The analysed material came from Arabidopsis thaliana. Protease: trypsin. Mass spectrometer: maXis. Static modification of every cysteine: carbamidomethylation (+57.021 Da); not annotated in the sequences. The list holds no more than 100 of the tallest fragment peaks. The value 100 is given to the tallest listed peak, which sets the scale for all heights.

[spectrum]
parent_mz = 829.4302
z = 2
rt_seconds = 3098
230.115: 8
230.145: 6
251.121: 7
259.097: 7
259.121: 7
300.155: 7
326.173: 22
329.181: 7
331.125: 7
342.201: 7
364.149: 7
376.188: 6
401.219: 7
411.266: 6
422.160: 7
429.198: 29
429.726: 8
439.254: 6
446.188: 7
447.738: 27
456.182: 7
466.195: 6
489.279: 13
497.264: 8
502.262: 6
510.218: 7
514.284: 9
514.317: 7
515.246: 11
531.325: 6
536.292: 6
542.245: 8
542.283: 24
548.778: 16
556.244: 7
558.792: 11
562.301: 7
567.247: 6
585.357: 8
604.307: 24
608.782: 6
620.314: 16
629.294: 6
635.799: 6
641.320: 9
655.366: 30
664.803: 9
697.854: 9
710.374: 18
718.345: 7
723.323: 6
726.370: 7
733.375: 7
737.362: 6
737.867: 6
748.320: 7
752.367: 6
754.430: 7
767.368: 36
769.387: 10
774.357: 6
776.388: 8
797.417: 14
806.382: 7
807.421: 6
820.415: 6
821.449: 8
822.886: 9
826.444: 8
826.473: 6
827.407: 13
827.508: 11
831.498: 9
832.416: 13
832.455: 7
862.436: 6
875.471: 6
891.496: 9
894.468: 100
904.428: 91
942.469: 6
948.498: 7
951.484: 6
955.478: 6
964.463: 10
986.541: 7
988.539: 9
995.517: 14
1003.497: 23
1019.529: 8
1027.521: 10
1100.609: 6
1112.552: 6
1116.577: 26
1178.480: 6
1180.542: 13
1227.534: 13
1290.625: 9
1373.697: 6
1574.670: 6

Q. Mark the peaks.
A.
- 489.279: y4
- 604.307: y5
- 767.368: y6
- 904.428: y7
- 1003.497: y8
- 1116.577: y9
- 558.792: y9²⁺
- 737.362: y12²⁺
- 429.198: b4
- 542.283: b5
- 655.366: b6
- 754.430: b7
- 891.496: b8
- 733.375: b13-H2O²⁺
- 514.284: a5
- 820.415: precursor-H2O²⁺
- 331.125: int DNT
- 342.201: int DLL
- 737.867: y12²⁺ iso1

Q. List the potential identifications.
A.
1. ALEDLLVHYDNTVR [confident, 99%]

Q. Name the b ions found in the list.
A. b4, b5, b6, b7 and b8.